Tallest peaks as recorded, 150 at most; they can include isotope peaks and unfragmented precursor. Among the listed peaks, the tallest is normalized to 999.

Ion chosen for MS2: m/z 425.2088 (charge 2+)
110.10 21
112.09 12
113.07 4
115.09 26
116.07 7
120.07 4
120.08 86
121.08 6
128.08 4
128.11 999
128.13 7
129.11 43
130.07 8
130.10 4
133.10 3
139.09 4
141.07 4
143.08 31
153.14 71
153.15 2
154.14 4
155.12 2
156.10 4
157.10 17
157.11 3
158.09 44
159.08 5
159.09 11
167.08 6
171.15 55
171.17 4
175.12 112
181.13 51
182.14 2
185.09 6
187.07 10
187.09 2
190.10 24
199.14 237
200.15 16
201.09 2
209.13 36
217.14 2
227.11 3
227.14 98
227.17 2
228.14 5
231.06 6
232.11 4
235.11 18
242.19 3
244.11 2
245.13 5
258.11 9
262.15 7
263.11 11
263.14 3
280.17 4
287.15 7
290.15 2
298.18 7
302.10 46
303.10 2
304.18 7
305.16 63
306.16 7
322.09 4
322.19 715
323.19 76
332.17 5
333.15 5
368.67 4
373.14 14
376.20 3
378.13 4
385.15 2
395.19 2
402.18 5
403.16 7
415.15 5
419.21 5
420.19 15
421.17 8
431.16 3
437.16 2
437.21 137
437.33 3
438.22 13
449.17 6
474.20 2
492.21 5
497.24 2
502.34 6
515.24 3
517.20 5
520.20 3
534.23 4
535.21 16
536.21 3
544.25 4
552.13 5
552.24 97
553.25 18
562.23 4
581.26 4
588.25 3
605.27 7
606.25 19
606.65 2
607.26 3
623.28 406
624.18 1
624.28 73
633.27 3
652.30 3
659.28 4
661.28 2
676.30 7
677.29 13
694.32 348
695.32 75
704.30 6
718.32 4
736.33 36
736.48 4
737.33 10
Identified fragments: 175.12 (y1 +R) | 322.19 (y2 +F) | 437.21 (y3 +D) | 552.24 (y4 +D) | 623.28 (y5 +A) | 694.32 (y6 +A) | 156.10 (b1 +[Acetyl]-L) | 227.14 (b2 +A) | 298.18 (b3 +A) | 158.09 (y1-NH3) | 304.18 (y2-H2O) | 305.16 (y2-NH3) | 419.21 (y3-H2O) | 420.19 (y3-NH3) | 534.23 (y4-H2O) | 535.21 (y4-NH3) | 605.27 (y5-H2O) | 606.25 (y5-NH3) | 676.30 (y6-H2O) | 677.29 (y6-NH3) | 209.13 (b2-H2O) | 280.17 (b3-H2O) | 395.19 (b4-H2O) | 128.11 (a1) | 199.14 (a2) | 115.09 (internal AA-CO) | 143.08 (internal AA) | 159.08 (internal AD-CO) | 187.07 (internal AD) | 231.06 (internal DD) | 235.11 (internal DF-CO) | 258.11 (internal AAD) | 263.11 (internal DF) | 302.10 (internal ADD) | 373.14 (internal AADD) | 378.13 (internal DDF) | 449.17 (internal ADDF) | 112.09 (imm. R-NH3) | 120.08 (imm. F) | 121.08 (imm. F iso1) | 129.11 (a1 iso1) | 200.15 (a2 iso1) | 228.14 (b2 iso1) | 303.10 (internal ADD iso1) | 306.16 (y2-NH3 iso1) | 323.19 (y2 iso1) | 438.22 (y3 iso1) | 536.21 (y4-NH3 iso1) | 553.25 (y4 iso1) | 607.26 (y5-NH3 iso1) | 624.28 (y5 iso1) | 695.32 (y6 iso1)
Best hit: [Acetyl]-LAADDFR
Estimated confidence: 90%
Next best: n/a
PTMs: acetylation on the N-terminus
Formula: C37H56N10O13
Intensity explained: 88%
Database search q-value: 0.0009
Neutral mass: 848.403 Da
Order taken from the database: none

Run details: The origin of the sample is Homo sapiens. Sample conditions: material: integrin adhesion complexes from keratinocytes; time: 72 h culture; extract: DTBP-crosslinked integrin adhesion complex isolation, in-gel trypsin digestion. Protease for the digest: trypsin. Measurements were performed with Q Exactive HF as the instrument.